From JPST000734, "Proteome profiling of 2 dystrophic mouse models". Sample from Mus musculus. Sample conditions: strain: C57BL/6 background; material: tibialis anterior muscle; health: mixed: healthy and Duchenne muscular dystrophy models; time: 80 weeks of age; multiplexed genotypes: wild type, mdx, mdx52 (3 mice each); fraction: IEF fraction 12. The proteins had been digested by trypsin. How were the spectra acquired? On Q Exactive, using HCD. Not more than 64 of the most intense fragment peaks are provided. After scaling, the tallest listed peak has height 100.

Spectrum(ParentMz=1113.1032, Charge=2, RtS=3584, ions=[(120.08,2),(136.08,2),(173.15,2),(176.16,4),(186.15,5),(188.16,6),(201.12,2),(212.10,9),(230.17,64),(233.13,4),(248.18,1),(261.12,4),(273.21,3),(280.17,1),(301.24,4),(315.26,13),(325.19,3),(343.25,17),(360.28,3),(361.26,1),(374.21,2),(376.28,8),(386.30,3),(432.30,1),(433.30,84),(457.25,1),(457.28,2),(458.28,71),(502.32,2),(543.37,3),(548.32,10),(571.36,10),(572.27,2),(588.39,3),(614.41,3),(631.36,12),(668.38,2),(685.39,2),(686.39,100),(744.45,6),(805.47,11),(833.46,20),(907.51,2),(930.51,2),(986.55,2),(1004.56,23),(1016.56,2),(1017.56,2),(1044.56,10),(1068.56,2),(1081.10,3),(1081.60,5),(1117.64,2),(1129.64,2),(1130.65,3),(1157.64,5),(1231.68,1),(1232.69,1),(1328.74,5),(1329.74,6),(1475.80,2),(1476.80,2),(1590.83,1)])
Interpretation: (tmt)-LDLDFPNLPYLM(ox)DGK(tmt)
Probability: 0.99
Calculated monoisotopic mass: 2224.1855 Da; Error: +2.8 ppm; Matched intensity: 91%; Bonds covered: 11 of 14; Protein's organism: Mus musculus; Observed mass: 2224.192 Da; Order not fixed by the main ion series: P9-M12
Peaks accounted for: {"imm. F": 120.08, "imm. Y": 136.08, "int. PN": 212.10, "intact tag": 230.17, "int. PY-CO": 233.13, "int. PY": 261.12, "a(1)+": 315.26, "int. PNL": 325.19, "b(1)+": 343.25, "int. LPY": 374.21, "y(1)+": 376.28, "y(2)+": 433.30, "b(2)+": 458.28, "a(3)+": 543.37, "y(3)+": 548.32, "b(3)+": 571.36, "y(4)-CH4SO+": 631.36, "b(4)-H2O+": 668.38, "b(4)+": 686.39, "y(5)-CH4SO+": 744.45, "a(5)+": 805.47, "b(5)+": 833.46, "y(6)-CH4SO+": 907.51, "b(6)+": 930.51, "y(7)-CH4SO+": 1004.56, "a(7)+": 1016.56, "a(7)+ isotope": 1017.56, "b(7)+": 1044.56, "y(7)+": 1068.56, "parent-CH4SO++": 1081.10, "parent-CH4SO++ isotope": 1081.60, "y(8)-CH4SO+": 1117.64, "a(8)+": 1129.64, "b(8)+": 1157.64, "y(9)-CH4SO+": 1231.68, "y(9)-CH4SO+ isotope": 1232.69, "y(10)-CH4SO+": 1328.74, "y(10)-CH4SO+ isotope": 1329.74, "y(11)-CH4SO+": 1475.80, "y(11)-CH4SO+ isotope": 1476.80, "y(12)-CH4SO+": 1590.83}